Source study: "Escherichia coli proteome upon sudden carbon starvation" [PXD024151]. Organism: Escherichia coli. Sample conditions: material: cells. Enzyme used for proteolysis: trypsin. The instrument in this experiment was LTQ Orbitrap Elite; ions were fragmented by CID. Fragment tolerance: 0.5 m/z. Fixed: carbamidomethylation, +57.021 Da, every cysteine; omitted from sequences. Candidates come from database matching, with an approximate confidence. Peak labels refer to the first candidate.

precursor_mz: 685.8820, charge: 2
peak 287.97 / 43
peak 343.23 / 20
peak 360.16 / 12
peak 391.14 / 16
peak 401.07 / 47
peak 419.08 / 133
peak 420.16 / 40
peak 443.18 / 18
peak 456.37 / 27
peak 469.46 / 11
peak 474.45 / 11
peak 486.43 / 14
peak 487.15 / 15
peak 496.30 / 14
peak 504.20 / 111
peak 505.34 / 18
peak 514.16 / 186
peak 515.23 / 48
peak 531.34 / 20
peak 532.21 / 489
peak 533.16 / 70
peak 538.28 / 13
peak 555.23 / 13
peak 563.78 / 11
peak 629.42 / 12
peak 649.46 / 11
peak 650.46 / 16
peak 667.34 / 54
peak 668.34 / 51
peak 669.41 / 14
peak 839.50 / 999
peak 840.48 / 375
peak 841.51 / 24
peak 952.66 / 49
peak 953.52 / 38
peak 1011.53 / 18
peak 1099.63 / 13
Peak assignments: 839.50 y7, 287.97 b3, 514.16 b5-H2O, 504.20 a5, 419.08 b4 or y3, 532.21 y4 or b5, 840.48 y7 isotope
Leading candidate: TADMIPPLLFPR, confident, 99%
Modifications: none; Formula: C64H103N15O16S; Calculated mass: 1369.7428 Da; Share of listed intensity explained: 76%; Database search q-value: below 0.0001; Precursor neutral mass: 1369.749 Da